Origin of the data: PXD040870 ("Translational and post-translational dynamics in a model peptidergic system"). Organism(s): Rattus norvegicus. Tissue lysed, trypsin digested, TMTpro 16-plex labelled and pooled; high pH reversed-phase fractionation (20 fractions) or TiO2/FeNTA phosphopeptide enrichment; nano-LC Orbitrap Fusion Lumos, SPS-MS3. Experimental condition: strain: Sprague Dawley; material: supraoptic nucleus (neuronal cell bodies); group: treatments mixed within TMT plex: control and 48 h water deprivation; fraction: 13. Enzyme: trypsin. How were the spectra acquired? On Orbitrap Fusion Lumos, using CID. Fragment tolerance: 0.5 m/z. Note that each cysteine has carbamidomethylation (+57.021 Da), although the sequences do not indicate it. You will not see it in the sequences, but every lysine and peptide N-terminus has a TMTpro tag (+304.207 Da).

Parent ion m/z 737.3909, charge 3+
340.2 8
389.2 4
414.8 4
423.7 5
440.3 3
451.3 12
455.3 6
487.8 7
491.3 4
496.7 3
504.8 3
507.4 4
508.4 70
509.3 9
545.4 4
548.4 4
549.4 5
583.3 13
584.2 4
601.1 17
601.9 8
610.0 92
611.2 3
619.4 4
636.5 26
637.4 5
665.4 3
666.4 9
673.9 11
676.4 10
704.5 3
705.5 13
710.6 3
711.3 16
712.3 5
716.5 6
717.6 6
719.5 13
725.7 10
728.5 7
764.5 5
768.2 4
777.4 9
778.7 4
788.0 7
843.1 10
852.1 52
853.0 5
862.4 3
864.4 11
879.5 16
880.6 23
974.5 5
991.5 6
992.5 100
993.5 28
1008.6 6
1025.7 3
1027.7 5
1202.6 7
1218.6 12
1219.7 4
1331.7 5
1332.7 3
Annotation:
451.3: y1 +K
508.4: y2 +G
636.5: y3 +Q
764.5: y4 +Q
879.5: y5 +D
440.3: y5^2+
1008.6: y6 +E
504.8: y6^2+
1218.6: y8 +PL
610.0: y8^2+
673.9: y9^2+ +Q
717.6: y10^2+ +S
768.2: y11^2+ +T
548.4: b3 +GEG
676.4: b4 +Q
777.4: b5 +T
864.4: b6 +S
992.5: b7 +Q
496.7: b7^2+
545.4: b8^2+ +P
1202.6: b9 +L
1331.7: b10 +E
666.4: b10^2+
788.0: b12^2+ +DQ
852.1: b13^2+ +Q
880.6: b14^2+ +G
619.4: y3-NH3
862.4: y5-NH3
991.5: y6-NH3
601.1: y8-H2O^2+
974.5: b7-H2O
487.8: b7-H2O^2+
843.1: b13-H2O^2+
509.3: y2 isotope
637.4: y3 isotope
993.5: b7 isotope
1219.7: y8 isotope
1332.7: b10 isotope
Interpretation: GEGQTSQPLEDQQGK 99%
PTMs: only the fixed ones; Monoisotopic mass: 2209.1472 Da; Error: +1.7 ppm; Matched intensity: 79%; Bond coverage: 12 of 14